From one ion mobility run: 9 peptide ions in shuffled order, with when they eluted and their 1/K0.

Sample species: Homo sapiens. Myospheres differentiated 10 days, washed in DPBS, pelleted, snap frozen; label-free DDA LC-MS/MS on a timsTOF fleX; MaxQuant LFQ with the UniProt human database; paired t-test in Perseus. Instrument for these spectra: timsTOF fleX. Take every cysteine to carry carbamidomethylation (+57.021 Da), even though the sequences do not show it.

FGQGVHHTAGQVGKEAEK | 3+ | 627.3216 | 10.1 min | 0.887
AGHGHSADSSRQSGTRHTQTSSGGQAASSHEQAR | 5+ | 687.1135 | 3.9 min | 0.936
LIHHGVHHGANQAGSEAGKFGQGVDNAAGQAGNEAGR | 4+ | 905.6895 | 27.2 min | 0.971
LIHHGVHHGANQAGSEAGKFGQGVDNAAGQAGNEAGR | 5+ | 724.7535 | 27.2 min | 0.984
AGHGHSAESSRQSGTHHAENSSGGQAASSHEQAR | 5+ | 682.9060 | 3.9 min | 0.930
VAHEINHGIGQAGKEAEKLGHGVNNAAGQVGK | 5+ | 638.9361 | 38.8 min | 0.921
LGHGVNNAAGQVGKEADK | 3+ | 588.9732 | 15.3 min | 0.870
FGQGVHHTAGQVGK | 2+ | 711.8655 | 8.8 min | 0.964
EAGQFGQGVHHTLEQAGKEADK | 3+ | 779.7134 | 35.5 min | 1.007